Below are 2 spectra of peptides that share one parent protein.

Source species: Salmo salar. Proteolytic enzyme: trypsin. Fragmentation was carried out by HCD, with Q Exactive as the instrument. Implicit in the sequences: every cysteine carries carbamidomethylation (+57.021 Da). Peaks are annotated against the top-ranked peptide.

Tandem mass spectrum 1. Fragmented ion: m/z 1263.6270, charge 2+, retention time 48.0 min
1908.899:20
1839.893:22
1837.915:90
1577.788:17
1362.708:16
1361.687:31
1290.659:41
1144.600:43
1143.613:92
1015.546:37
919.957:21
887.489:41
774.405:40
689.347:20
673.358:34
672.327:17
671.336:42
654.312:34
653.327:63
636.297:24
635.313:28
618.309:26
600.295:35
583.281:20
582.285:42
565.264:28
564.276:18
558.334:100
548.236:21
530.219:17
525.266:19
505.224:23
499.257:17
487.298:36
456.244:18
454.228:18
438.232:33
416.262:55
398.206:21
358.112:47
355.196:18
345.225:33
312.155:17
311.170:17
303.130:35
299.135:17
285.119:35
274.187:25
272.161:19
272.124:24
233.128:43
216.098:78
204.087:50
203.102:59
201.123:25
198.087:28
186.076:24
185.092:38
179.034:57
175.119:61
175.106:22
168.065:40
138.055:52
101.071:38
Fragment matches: y1+ +R = 175.12; y2+ +V = 274.19; y3+ +A = 345.23; y4+ +A = 416.26; y5+ +A = 487.30; y6+ +A = 558.33; y7+ +D = 673.36; y8+ +T = 774.41; y9+ +L = 887.49; y10+ +Q = 1015.55; y12+ +GA = 1143.61; y16+ = 1577.79; y18+ +PY = 1837.92; b2+ +TT = 203.10; b5+ +SQS = 505.22; b6+ +L = 618.31; b7+ +A = 689.35; b2-H2O+ = 185.09; b3-H2O+ = 272.12; b6-H2O+ = 600.30; b7-H2O+ = 671.34; b7-NH3+ = 672.33; a2+ = 175.11; internal-SQ-H2O = 198.09; internal-SL = 201.12; internal-SQ = 216.10; internal-SLA = 272.16; internal-SQS-H2O = 285.12; internal-SQS = 303.13; internal-PYSEA = 548.24; Q immonium = 101.07
Match: TTSQSLAPYSEAFGAQLTDAAAAVR (0.99)

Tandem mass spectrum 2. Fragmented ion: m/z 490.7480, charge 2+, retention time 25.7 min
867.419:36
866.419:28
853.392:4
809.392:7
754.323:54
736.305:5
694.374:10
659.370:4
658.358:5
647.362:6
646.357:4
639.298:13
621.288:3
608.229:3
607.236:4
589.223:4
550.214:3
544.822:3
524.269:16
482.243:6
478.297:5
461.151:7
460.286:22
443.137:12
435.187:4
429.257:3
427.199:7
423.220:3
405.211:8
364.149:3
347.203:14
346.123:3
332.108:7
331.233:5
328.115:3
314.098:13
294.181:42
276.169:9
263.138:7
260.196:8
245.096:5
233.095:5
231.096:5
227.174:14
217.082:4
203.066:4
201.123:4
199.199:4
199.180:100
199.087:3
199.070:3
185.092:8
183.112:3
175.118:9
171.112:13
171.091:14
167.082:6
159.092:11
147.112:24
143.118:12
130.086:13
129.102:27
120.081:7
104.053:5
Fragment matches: y1+ +K = 147.11; y2+ +F = 294.18; y3+ +E = 423.22; y4+ +T = 524.27; y5+ +D = 639.30; y6+ +D = 754.32; y7+ +L = 867.42; b2+ +LL = 227.17; y1-H2O+ = 129.10; y1-NH3+ = 130.09; y2-H2O+ = 276.17; y3-H2O+ = 405.21; y5-H2O+ = 621.29; y6-H2O+ = 736.31; a2+ = 199.18; precursor-NH3++ = 482.24; internal-DT-H2O = 199.07; internal-DT = 217.08; internal-TE = 231.10; internal-DDT-H2O = 314.10; internal-DTE-H2O = 328.12; internal-DDT = 332.11; internal-DTE = 346.12; internal-DDTE = 461.15; F immonium = 120.08
Match: LLDDTEFK (0.99)

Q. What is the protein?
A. Apolipoprotein A-I (APOA1, B5XBH3).

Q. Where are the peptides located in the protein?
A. LLDDTEFK (53-60), TTSQSLAPYSEAFGAQLTDAAAAVR (79-103).

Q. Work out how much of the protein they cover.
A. 33 out of 262 residues (13%).